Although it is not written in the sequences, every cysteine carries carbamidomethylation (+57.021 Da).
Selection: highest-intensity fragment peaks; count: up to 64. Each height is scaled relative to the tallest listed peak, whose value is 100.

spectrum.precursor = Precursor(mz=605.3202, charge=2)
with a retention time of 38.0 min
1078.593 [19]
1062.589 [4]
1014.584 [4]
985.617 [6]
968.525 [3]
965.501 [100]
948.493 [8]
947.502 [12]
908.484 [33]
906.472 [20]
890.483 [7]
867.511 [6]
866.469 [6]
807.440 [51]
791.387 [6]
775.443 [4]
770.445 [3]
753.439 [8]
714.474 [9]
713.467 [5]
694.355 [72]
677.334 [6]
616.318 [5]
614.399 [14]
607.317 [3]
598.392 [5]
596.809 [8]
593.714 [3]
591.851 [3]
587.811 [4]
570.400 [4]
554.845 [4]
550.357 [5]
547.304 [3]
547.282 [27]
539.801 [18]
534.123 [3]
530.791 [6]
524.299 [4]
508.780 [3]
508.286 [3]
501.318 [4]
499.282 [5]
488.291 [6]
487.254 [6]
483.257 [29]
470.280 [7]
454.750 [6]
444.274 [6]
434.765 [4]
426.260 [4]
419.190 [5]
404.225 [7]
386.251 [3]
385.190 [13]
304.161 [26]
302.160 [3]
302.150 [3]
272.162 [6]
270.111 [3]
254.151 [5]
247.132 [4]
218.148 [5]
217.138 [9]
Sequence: MLGTLFKDER
Confidence: near certain, 99%
Mods: none | Elemental formula: C53H88N14O16S | Share of listed intensity explained: 72% | Backbone bonds with an ion: 8 of 9 | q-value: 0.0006 | Order not shown by the fragments: E9-R10
Matched peaks:
1078.593 [19] y9
1062.589 [4] ?
1014.584 [4] ?
985.617 [6] ?
968.525 [3] ?
965.501 [100] y8
948.493 [8] y8-NH3
947.502 [12] y8-H2O
908.484 [33] y7
906.472 [20] b8
890.483 [7] y7-H2O
867.511 [6] ?
866.469 [6] ?
807.440 [51] y6
791.387 [6] ?
775.443 [4] ?
770.445 [3] ?
753.439 [8] ?
714.474 [9] ?
713.467 [5] ?
694.355 [72] y5
677.334 [6] y5-NH3
616.318 [5] ?
614.399 [14] ?
607.317 [3] ?
598.392 [5] ?
596.809 [8] precursor-NH3²⁺
593.714 [3] ?
591.851 [3] ?
587.811 [4] ?
570.400 [4] ?
554.845 [4] ?
550.357 [5] ?
547.304 [3] ?
547.282 [27] y4
539.801 [18] y9²⁺
534.123 [3] ?
530.791 [6] y9-H2O²⁺
524.299 [4] ?
508.780 [3] ?
508.286 [3] ?
501.318 [4] ?
499.282 [5] ?
488.291 [6] ?
487.254 [6] ?
483.257 [29] y8²⁺
470.280 [7] ?
454.750 [6] y7²⁺
444.274 [6] ?
434.765 [4] ?
426.260 [4] ?
419.190 [5] y3
404.225 [7] y6²⁺
386.251 [3] ?
385.190 [13] b4-H2O
304.161 [26] y2
302.160 [3] ?
302.150 [3] b3
272.162 [6] int LGT
270.111 [3] ?
254.151 [5] int LGT-H2O
247.132 [4] ?
218.148 [5] ?
217.138 [9] a2

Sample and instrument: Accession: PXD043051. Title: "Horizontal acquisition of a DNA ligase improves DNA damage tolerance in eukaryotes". Species: Adineta vaga. Conditions of this sample: material: whole animal soluble protein extract. Enzyme used for proteolysis: trypsin. The instrument in this experiment was timsTOF Pro.